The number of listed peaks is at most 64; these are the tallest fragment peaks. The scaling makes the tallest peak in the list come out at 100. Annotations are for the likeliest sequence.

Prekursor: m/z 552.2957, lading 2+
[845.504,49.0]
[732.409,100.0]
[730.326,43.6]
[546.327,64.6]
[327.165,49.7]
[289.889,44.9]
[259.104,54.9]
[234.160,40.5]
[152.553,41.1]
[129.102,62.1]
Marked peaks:
y5: 546.327
y6 +W: 732.409
y7 +I: 845.504
b3 +SNG: 259.104
y1-H2O: 129.102
Top candidate: SNGIWTALNK - 90%
Modifications: none
Monoisotopic mass: 1102.5771 Da
Precursor error: -0.2 ppm
Backbone bonds with an ion: 3 of 9
Organism: Eubacterium maltosivorans
Observed mass: 1102.577 Da

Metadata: Biological source: Eubacterium maltosivorans. Sample conditions: material: cells; medium: basal medium with 2.5 g/L peptone and 2.5 g/L yeast extract; time: late exponential phase. The digesting enzyme was trypsin. Peptides were fragmented with HCD and the spectra were recorded on Orbitrap Exploris 480.